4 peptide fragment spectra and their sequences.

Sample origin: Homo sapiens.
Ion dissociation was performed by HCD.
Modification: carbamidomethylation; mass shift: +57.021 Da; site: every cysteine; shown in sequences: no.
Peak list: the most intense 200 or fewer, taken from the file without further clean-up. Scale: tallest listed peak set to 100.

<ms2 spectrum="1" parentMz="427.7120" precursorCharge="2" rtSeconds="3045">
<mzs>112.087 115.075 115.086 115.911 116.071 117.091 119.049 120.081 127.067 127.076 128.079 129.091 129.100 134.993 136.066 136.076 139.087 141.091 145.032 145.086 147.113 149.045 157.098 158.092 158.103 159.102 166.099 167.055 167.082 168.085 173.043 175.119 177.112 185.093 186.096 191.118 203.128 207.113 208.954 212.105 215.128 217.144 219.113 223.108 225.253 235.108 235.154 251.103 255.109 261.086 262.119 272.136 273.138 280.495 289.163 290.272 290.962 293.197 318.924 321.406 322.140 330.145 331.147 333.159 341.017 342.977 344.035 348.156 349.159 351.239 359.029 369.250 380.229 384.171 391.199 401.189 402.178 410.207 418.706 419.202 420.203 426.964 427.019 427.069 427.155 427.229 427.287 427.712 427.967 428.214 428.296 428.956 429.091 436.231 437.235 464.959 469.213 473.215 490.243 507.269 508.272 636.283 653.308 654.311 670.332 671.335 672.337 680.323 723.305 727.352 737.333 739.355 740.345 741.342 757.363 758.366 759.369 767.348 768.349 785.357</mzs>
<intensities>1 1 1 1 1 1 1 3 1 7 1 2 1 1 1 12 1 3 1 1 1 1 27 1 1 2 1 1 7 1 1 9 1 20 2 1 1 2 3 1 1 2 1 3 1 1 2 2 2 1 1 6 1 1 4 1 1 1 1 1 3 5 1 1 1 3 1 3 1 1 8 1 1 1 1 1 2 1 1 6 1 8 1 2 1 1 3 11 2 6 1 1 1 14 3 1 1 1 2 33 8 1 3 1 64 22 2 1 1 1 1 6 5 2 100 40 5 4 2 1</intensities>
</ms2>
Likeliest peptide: PSYAFNR, 99%
Formula: C39H55N11O11
Theoretical neutral mass: 853.4083 Da
Precursor mass error: +1.4 ppm
Bonds covered: 6 of 6
Peaks accounted for: 112.09 immonium R-NH3, 120.08 immonium F, 136.08 immonium Y, 157.10 a2, 158.09 y1-NH3, 158.10 a2 13C, 167.08 b2-H2O, 168.09 b2-H2O 13C, 175.12 y1, 185.09 b2, 186.10 b2 13C, 191.12 int AF-CO, 207.11 int YA-CO, 219.11 int AF, 223.11 int SY-CO, 235.11 int YA, 251.10 int SY, 262.12 int FN, 272.14 y2-NH3, 273.14 y2-NH3 13C, 289.16 y2, 322.14 int SYA, 330.15 b3-H2O, 331.15 b3-H2O 13C, 333.16 int AFN, 348.16 b3, 349.16 b3 13C, 418.71 precursor-H2O^2+, 419.20 precursor-NH3^2+, 427.71 precursor^2+, 428.21 precursor^2+ 13C, 436.23 y3, 437.24 y3 13C, 469.21 int SYAF, 490.24 y4-NH3, 507.27 y4, 508.27 y4 13C, 653.31 y5-NH3, 654.31 y5-NH3 13C, 670.33 y5, 671.34 y5 13C, 672.34 y5 13C2, 739.36 y6-H2O, 740.35 y6-NH3, 741.34 y6-NH3 13C, 757.36 y6, 758.37 y6 13C, 759.37 y6 13C2

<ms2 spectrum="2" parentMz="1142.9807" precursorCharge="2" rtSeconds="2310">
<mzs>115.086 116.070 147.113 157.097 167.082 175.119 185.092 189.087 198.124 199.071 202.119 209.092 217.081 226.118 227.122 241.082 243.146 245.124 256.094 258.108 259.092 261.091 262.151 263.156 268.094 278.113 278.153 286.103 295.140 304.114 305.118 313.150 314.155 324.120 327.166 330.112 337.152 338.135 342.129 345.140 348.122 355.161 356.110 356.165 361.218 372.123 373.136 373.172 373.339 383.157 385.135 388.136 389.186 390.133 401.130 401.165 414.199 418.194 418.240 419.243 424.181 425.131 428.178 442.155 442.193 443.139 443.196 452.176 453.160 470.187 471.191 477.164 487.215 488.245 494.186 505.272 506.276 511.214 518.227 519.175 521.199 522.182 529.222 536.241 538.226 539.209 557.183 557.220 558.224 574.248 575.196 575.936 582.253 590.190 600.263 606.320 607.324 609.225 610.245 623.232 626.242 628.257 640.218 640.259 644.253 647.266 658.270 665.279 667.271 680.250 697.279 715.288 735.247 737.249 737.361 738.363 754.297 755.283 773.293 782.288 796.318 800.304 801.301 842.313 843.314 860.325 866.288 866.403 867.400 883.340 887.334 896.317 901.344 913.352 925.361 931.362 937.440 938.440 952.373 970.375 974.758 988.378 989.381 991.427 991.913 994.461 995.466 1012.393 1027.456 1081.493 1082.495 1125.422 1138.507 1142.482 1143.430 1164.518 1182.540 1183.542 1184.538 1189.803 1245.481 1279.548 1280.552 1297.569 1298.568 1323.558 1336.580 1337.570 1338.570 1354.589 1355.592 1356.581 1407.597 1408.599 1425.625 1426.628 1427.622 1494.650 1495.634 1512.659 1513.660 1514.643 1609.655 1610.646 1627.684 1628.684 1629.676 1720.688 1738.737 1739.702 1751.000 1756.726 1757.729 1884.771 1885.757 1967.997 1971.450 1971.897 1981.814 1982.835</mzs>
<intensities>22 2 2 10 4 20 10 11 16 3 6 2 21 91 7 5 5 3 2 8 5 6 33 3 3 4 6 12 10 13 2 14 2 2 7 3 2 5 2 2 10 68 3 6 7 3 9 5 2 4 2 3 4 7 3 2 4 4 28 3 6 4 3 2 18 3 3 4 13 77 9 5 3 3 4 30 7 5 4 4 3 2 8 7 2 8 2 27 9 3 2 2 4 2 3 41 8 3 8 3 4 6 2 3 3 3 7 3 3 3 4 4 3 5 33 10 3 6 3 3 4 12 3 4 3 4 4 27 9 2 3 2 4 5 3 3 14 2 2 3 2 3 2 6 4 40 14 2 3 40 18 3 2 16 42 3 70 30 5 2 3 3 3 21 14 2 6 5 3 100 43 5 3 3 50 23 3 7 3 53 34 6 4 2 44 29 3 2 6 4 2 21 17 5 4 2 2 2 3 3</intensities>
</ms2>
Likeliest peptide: SESPQEDSAGDTSGAEMTSGVSR, 99%
Formula: C87H141N27O43S
Theoretical neutral mass: 2283.9397 Da
Precursor mass error: +3.1 ppm
Bonds covered: 21 of 22
Peaks accounted for: 157.10 int GV, 167.08 int SP-H2O, 175.12 y1, 185.09 int SP, 189.09 a2, 198.12 int PQ-CO, 199.07 b2-H2O, 217.08 b2, 226.12 int PQ, 227.12 int PQ 13C, 245.12 y2-NH3, 258.11 int QE, 261.09 int EM, 262.15 y2, 263.16 y2 13C, 286.10 b3-H2O, 295.14 int SPQ-H2O, 304.11 b3, 305.12 b3 13C, 313.15 int SPQ, 314.16 int SPQ 13C, 337.15 int PQE-H2O, 345.14 int AGDT, 355.16 int PQE, 356.17 int PQE 13C, 361.22 y3, 373.14 int QED, 373.17 a4, 383.16 b4-H2O, 401.17 b4, 418.24 y4, 419.24 y4 13C, 442.19 int ESPQ, 443.20 int ESPQ 13C, 470.19 int PQED, 471.19 int PQED 13C, 488.25 y5-NH3, 505.27 y5, 506.28 y5 13C, 511.21 b5-H2O, 529.22 b5, 557.22 int PQEDS, 558.22 int PQEDS 13C, 606.32 y6, 607.32 y6 13C, 628.26 int PQEDSA, 640.26 b6-H2O, 658.27 b6, 737.36 y7, 738.36 y7 13C, 755.28 b7-H2O, 773.29 b7, 842.31 b8-H2O, 843.31 b8-H2O 13C, 860.33 b8, 866.40 y8, 867.40 y8 13C, 913.35 b9-H2O, 931.36 b9, 937.44 y9, 938.44 y9 13C, 970.38 b10-H2O, 988.38 b10, 989.38 b10 13C, 991.43 y20^2+, 994.46 y10, 995.47 y10 13C, 1081.49 y11, 1082.50 y11 13C, 1182.54 y12, 1183.54 y12 13C, 1184.54 y12 13C2, 1279.55 y13-H2O, 1280.55 y13-H2O 13C, 1297.57 y13, 1298.57 y13 13C, 1336.58 y14-H2O, 1354.59 y14, 1355.59 y14 13C, 1425.63 y15, 1426.63 y15 13C, 1427.62 y15 13C2, 1494.65 y16-H2O, 1495.63 y16-NH3, 1512.66 y16, 1513.66 y16 13C, 1627.68 y17, 1628.68 y17 13C, 1629.68 y17 13C2, 1739.70 y18-NH3, 1756.73 y18, 1757.73 y18 13C, 1884.77 y19

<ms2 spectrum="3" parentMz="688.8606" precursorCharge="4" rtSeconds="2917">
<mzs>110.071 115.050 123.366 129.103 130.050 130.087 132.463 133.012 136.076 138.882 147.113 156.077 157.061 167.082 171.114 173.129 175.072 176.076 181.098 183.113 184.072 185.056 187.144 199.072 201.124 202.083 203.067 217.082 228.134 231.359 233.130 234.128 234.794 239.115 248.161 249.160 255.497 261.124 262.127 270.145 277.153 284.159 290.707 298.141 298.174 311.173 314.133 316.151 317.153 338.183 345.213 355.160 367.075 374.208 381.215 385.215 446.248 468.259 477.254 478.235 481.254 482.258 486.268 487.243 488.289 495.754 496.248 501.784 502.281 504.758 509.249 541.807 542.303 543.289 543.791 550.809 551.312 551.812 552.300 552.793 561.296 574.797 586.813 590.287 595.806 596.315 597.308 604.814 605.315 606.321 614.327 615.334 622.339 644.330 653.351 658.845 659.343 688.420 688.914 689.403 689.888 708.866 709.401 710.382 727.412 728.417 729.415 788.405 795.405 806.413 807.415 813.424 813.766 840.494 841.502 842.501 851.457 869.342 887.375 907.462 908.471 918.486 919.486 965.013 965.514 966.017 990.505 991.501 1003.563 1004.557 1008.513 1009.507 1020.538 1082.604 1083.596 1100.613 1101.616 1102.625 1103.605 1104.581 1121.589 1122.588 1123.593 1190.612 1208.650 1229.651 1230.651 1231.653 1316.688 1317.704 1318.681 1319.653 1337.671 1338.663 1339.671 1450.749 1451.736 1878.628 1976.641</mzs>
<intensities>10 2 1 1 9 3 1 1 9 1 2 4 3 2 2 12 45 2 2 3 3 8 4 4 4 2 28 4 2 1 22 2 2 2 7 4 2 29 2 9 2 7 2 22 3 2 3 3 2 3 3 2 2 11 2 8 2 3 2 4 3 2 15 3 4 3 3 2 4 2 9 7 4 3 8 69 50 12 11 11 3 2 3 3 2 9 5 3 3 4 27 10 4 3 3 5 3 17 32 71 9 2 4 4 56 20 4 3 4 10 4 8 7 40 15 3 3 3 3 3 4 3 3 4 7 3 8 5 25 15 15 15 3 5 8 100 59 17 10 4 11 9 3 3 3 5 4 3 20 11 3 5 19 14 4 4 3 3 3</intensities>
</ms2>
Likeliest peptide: N(+0.98)SLGNSLHPTVTTISEPYIIQTHTK, 99%
Formula: C121H194N32O41
Theoretical neutral mass: 2751.4079 Da
Precursor mass error: +1.9 ppm
Bonds covered: 13 of 24
Protein: Leucine-rich repeat-containing protein 4 (LRRC4, Q9HBW1)
Protein positions: 621-645
Peaks accounted for: 110.07 immonium H, 129.10 y1-H2O, 130.09 y1-NH3, 136.08 immonium Y, 147.11 y1, 171.11 int LG, 173.13 int SL-CO, 175.07 a2, 176.08 a2 13C, 183.11 int SL-H2O, 184.07 int NS-H2O, 185.06 b2-H2O, 199.07 int SE-H2O, 201.12 int SL, 202.08 int NS, 203.07 b2, 217.08 int SE, 233.13 int PY-CO, 239.12 int TH, 248.16 y2, 249.16 int YI-CO, 261.12 int PY, 262.13 int PY 13C, 277.15 int YI, 298.14 b3-H2O, 298.17 int PTV, 314.13 int SEP, 316.15 b3, 338.18 int SLH, 355.16 b4-H2O, 374.21 int PYI, 468.26 y4-H2O, 486.27 y4, 502.28 y8^2+, 541.81 y9-H2O^2+, 542.30 y9-H2O^2+ 13C, 550.81 y9^2+, 551.31 y9^2+ 13C, 551.81 y9^2+ 13C2, 596.32 y5-H2O, 606.32 y10-H2O^2+, 614.33 y5, 615.33 y5 13C, 658.85 y11^2+, 659.34 y11^2+ 13C, 709.40 y6-H2O, 710.38 y6-NH3, 727.41 y6, 728.42 y6 13C, 729.42 y6 13C2, 840.49 y7, 841.50 y7 13C, 842.50 y7 13C2, 965.01 y17^2+, 965.51 y17^2+ 13C, 966.02 y17^2+ 13C2, 1003.56 y8, 1004.56 y8 13C, 1082.60 y9-H2O, 1100.61 y9, 1101.62 y9 13C, 1102.63 y9 13C2, 1229.65 y10, 1230.65 y10 13C, 1231.65 y10 13C2, 1316.69 y11

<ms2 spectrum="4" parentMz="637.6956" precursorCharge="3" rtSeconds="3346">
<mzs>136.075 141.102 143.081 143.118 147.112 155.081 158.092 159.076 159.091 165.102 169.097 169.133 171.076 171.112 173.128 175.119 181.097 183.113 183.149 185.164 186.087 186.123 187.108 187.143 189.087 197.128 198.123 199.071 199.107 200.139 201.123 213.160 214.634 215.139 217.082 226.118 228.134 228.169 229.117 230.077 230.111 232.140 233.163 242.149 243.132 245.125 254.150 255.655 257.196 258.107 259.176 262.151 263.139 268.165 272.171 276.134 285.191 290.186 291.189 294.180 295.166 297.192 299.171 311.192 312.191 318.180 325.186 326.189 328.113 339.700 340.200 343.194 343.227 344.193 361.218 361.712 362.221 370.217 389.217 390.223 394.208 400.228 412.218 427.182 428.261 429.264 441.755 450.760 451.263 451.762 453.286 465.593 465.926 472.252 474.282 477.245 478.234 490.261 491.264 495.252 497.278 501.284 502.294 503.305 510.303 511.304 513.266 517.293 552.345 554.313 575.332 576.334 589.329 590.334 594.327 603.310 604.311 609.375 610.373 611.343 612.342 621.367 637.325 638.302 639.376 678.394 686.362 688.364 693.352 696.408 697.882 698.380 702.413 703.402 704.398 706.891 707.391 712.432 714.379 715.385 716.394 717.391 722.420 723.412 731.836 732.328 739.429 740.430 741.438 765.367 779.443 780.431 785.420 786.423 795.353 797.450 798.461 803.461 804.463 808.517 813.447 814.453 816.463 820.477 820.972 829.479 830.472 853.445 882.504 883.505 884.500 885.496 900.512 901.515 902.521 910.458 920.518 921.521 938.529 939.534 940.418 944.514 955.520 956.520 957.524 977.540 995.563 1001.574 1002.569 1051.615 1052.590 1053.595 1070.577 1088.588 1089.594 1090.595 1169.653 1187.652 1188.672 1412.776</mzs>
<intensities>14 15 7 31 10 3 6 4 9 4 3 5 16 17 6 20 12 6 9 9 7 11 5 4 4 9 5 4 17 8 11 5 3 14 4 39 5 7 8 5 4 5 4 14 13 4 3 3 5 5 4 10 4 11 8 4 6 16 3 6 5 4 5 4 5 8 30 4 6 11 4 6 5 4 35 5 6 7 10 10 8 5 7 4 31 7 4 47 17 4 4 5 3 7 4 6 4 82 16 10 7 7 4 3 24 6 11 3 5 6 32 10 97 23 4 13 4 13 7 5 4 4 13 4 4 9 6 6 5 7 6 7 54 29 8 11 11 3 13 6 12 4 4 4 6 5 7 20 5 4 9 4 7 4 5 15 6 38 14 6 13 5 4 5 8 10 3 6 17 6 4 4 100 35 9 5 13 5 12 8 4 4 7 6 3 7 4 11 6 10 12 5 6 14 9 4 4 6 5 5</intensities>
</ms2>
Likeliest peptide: (+42.01)-TKKVPQVSTPTLVEVSR, 90%
Formula: C84H147N23O27
Theoretical neutral mass: 1910.0837 Da
Precursor mass error: -9.8 ppm
Bonds covered: 13 of 16
Protein: Albumin (ALB, P02768)
Protein positions: 436-452
Peaks accounted for: 158.09 y1-NH3, 169.10 int VS-H2O, 169.13 int VP-CO, 171.08 int ST-H2O, 171.11 int TP-CO, 175.12 y1, 181.10 int TP-H2O, 185.16 int LV-CO, 187.11 int VS, 187.14 int TL-CO, 189.09 int ST, 197.13 int VP, 198.12 int PQ-CO, 199.11 int TP, 200.14 int QV-CO, 201.12 int VE-CO, 213.16 int LV, 215.14 int TL, 226.12 int PQ, 228.13 int QV, 228.17 int KV, 229.12 int VE, 245.13 y2-NH3, 254.15 b2-H2O, 257.20 int KK, 262.15 y2, 294.18 int PTL-H2O, 295.17 y5^2+, 312.19 int PTL, 325.19 int VPQ, 326.19 int VPQ 13C, 343.19 y6-NH3^2+, 344.19 y3-NH3, 361.22 y3, 362.22 y3 13C, 412.22 int PQVS, 441.76 y8-H2O^2+, 450.76 y8^2+, 451.26 y8^2+ 13C, 451.76 y8^2+ 13C2, 472.25 y4-H2O, 490.26 y4, 491.26 y4 13C, 501.28 y9^2+, 513.27 int PQVST, 589.33 y5, 590.33 y5 13C, 594.33 y11^2+, 697.88 y13-H2O^2+, 698.38 y13-NH3^2+, 702.41 y6, 706.89 y13^2+, 707.39 y13^2+ 13C, 803.46 y7, 804.46 y7 13C, 816.46 b15-H2O^2+, 820.48 y15^2+, 820.97 y15^2+ 13C, 882.50 y8-H2O, 883.51 y8-H2O 13C, 884.50 y8-H2O 13C2, 900.51 y8, 901.52 y8 13C, 902.52 y8 13C2, 1070.58 y10-H2O, 1088.59 y10, 1089.59 y10 13C, 1090.60 y10 13C2, 1169.65 y11-H2O, 1187.65 y11, 1412.78 y13